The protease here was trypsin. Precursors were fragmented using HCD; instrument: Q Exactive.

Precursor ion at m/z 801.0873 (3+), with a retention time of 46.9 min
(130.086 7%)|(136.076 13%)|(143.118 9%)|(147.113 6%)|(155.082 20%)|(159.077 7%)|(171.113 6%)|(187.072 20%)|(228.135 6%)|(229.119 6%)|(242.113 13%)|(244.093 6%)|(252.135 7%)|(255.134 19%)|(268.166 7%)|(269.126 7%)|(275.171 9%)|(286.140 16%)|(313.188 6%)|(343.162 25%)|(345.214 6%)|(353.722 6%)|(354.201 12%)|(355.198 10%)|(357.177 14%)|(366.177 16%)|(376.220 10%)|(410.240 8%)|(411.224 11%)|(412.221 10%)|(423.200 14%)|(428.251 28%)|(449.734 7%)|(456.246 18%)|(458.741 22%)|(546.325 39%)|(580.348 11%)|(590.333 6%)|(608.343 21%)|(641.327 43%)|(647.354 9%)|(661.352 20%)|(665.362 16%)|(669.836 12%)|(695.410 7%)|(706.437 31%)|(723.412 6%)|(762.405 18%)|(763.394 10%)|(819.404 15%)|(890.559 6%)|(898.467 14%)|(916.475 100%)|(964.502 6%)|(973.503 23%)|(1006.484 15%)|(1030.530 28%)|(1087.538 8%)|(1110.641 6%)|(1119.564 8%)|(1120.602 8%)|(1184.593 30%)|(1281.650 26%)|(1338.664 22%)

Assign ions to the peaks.
147.113 y1 +K; 275.171 y3 +GA; 376.220 y4 +T; 546.325 y6 +GL; 661.352 y7 +N(deam); 762.405 y8 +T; 916.475 y10 +PG; 458.741 y10^2; 1087.538 y12 +GN; 1184.593 y13 +P; 1281.650 y14 +P; 641.327 y14^2; 1338.664 y15 +G; 669.836 y15^2; 973.503 y22^2; 187.072 b2 +GE; 286.140 b3 +V; 343.162 b4 +G; 456.246 b5 +L; 1120.602 b13; 130.086 y1-NH3; 898.467 y10-H2O; 449.734 y10-H2O^2; 159.077 a2; 428.251 a5; 143.118 int(GL-CO); 155.082 int(PG); 171.113 int(GL); 229.119 int(EV); 242.113 int(SGP); 252.135 int(GPP); 268.166 int(GLP); 269.126 int(PGN); 355.198 int(PGLS); 366.177 int(PPGN); 412.221 int(PGLSG); 423.200 int(PGNPG)

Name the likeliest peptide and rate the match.
1. GEVGLPGLSGPVGPPGNPGTN(deam)GLTGAK | 99%

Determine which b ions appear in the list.
b2, b3, b4, b5 and b13.

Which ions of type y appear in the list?
y1, y3, y4, y6, y7, y8, y10, y12, y13, y14, y15 and y22.

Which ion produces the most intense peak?
m/z 916.475 is y10: the last 10 residues (PGTNGLTGAK), charge 1+.